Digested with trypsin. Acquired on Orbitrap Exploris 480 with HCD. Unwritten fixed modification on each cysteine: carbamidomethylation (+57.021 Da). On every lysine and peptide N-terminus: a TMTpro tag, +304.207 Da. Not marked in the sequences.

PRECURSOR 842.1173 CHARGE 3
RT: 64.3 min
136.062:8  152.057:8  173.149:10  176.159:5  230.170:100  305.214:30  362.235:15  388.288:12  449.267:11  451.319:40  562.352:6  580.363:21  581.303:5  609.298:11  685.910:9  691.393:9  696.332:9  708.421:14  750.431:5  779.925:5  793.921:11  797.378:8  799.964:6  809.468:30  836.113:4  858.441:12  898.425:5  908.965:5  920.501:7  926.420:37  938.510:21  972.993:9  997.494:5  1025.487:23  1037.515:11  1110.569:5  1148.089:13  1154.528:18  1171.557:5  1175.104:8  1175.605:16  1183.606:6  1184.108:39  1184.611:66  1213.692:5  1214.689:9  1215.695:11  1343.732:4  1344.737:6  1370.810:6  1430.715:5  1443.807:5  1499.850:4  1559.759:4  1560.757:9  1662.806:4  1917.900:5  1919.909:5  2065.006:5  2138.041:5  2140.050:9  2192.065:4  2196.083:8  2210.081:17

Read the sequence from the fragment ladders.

The precursor has m/z 842.1173 and charge 3+, which gives a neutral mass of 2523.330 Da.

y ions read from the C-terminal end; the starting point is water plus a proton (19.018):
y1 451.319: +432.301 = K(+304.21)
y2 580.363: +129.044 = E
y3 708.421: +128.058 = Q
y4 809.468: +101.047 = T
y5 938.510: +129.042 = E
y6 1370.810: +432.300 = K(+304.21)
y7 1499.850: +129.040 = E
Going from the last y ion to the whole peptide (MH+): 1024.49 = an unassigned stretch

b series, read from the N-terminus, starting from a proton (1.007):
b1 362.235: +361.228 = G with the terminal +304.21
b2 449.267: +87.032 = S
b3 609.298: +160.031 = C(+57.02)
b4 696.332: +87.034 = S
b5 797.378: +101.046 = T
b6 926.420: +129.042 = E
b7 1025.487: +99.067 = V
b8 1154.528: +129.041 = E

The matched sequence, GSCSTEVEKETQEK, has a theoretical mass of 2523.331 Da.

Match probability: 0.99
Fragment ions:
mz,ion
305.214,intact tag
362.235,b(1)
449.267,b(2)
451.319,y(1)
562.352,y(2)-H2O
580.363,y(2)
581.303,a(3)
609.298,b(3)
685.910,y(6)++
691.393,y(3)-NH3
696.332,b(4)
708.421,y(3)
750.431,y(7)++
793.921,b(9)++
797.378,b(5)
799.964,y(8)++
809.468,y(4)
836.113,prec-H2O+++
858.441,b(10)++
898.425,a(6)
908.965,b(11)++
920.501,y(5)-H2O
926.420,b(6)
938.510,y(5)
972.993,b(12)++
997.494,a(7)
1025.487,b(7)
1037.515,b(13)++
1154.528,b(8)
1370.810,y(6)
1499.850,y(7)